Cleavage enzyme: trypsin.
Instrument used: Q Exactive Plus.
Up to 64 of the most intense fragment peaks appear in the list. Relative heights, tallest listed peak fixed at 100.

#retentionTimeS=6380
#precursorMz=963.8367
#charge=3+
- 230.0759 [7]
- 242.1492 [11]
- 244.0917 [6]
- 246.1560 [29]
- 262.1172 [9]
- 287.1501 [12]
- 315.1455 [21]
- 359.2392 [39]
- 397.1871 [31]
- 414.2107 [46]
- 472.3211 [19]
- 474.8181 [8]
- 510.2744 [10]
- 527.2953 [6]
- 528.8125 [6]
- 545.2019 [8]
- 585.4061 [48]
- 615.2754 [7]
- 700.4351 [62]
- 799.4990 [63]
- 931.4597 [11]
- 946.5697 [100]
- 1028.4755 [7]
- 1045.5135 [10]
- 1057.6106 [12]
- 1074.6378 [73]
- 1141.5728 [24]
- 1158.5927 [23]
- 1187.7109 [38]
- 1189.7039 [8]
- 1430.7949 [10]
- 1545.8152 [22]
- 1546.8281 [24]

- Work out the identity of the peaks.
  m/z 246.1560: y2 +AR
m/z 359.2392: y3 +L
m/z 472.3211: y4 +L
m/z 585.4061: y5 +L
m/z 700.4351: y6 +D
m/z 799.4990: y7 +V
m/z 946.5697: y8 +F
m/z 1074.6378: y9 +Q
m/z 1187.7109: y10 +L
m/z 1430.7949: y12 +NE
m/z 1545.8152: y13 +D
m/z 315.1455: b2 +QW
m/z 414.2107: b3 +V
m/z 527.2953: b4 +I
m/z 931.4597: b7 +QEF
m/z 1045.5135: b8 +N
m/z 1158.5927: b9 +L
m/z 1057.6106: y9-NH3
m/z 528.8125: y9-H2O++
m/z 397.1871: b3-NH3
m/z 510.2744: b4-NH3
m/z 1028.4755: b8-NH3
m/z 1141.5728: b9-NH3
m/z 287.1501: a2
m/z 230.0759: int(DN)
m/z 242.1492: int(IQ)
m/z 244.0917: int(NE)
m/z 262.1172: int(FN)
m/z 1546.8281: y13 13C

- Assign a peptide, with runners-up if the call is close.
  QWVIQEFNLWDNELQFVDLLLAR
Conf.: 0.99